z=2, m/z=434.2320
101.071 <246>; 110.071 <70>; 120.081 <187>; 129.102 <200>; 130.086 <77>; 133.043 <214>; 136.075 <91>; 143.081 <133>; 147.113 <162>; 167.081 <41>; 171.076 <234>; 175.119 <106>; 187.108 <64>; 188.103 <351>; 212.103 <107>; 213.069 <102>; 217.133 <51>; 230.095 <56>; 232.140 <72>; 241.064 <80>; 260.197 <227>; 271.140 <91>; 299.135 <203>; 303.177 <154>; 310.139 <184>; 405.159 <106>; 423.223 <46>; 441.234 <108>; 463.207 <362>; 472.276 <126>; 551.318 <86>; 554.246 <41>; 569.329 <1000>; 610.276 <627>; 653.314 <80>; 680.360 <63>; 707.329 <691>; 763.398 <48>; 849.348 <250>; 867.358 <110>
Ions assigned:
101.071: imm(Q)
129.102: y1-H2O
130.086: y1-NH3
143.081: a2
147.113: y1
171.076: b2
260.197: y2
271.140: a3
299.135: b3
310.139: internal PPD
423.223: internal PPDL
472.276: y4
551.318: y5-H2O
569.329: y5
680.360: y6-NH3
Sequence: (+26.02)-SGQPPDLK
Assignment confidence: moderate, 75%
Alternative assignments: anything else - very low, 25%
Measured neutral mass: 866.449 Da

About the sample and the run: The sample derives from Nicotiana benthamiana. Recorded for this sample: material: leaf nuclear fractions and isolated Cajal bodies; extract: fluorescence-activated sorted nuclei and particles, crosslink reversed; method: label-free, Orbitrap Exploris 480, top20 HCD; pooled peak list. Enzyme used for proteolysis: trypsin. Charge deconvolution was applied to those fragments whose charge was readable.